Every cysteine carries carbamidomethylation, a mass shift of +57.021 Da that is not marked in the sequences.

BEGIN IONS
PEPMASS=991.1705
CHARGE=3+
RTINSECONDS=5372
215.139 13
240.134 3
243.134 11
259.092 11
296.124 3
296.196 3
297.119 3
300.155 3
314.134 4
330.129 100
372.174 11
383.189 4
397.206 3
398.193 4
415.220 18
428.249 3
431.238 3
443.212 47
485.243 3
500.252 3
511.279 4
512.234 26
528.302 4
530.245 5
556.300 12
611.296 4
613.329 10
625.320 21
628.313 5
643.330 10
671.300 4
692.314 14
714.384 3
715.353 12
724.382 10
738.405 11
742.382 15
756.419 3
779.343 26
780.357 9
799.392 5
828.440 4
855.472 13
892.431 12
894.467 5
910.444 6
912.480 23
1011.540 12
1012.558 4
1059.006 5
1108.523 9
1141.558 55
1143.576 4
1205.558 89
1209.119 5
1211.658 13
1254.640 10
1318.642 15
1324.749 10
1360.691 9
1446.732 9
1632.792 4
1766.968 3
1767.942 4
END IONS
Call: AEEILSLVGLEGQGEKLPSELSGGM[Oxidation]QQR
Confidence: 99%
Other contenders: -
Elemental formula: C125H211N35O46S | Monoisotopic mass: 2970.4968 Da | Mass error: -2.4 ppm | Explained intensity: 74% | Bonds covered: 16 of 27 | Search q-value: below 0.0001 | Precursor neutral mass: 2970.490 Da | Stretches of unproven order: A1-E3, G9-G12, G14-E15, S19-E20, G23-M25, Q26-R28
Peak labels:
215.139 int(EI-CO)
243.134 int(EI)
259.092 int(EE)
296.124 int(PSE-H2O)
300.155 int(GLE)
314.134 int(PSE)
330.129 b3
372.174 int(EEI)
415.220 a4
428.249 int(GEKL)
431.238 y3
443.212 b4
528.302 a5
556.300 b5
625.320 b6-H2O
628.313 y6-CH4SO
643.330 b6
692.314 y6
715.353 y13-NH3²⁺
738.405 b7-H2O
756.419 b7
779.343 y7
855.472 b8
892.431 y8
1059.006 y20²⁺
1108.523 y10
1141.558 y11-CH4SO
1205.558 y11
1211.658 b12
1254.640 y12-CH4SO
1318.642 y12
1446.732 y13
1632.792 y15
1766.968 b17

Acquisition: The sample derives from Microbacterium sp. Conditions of this sample: strain: HG3. Digestion protease: trypsin. MS/MS acquired on Q Exactive HF.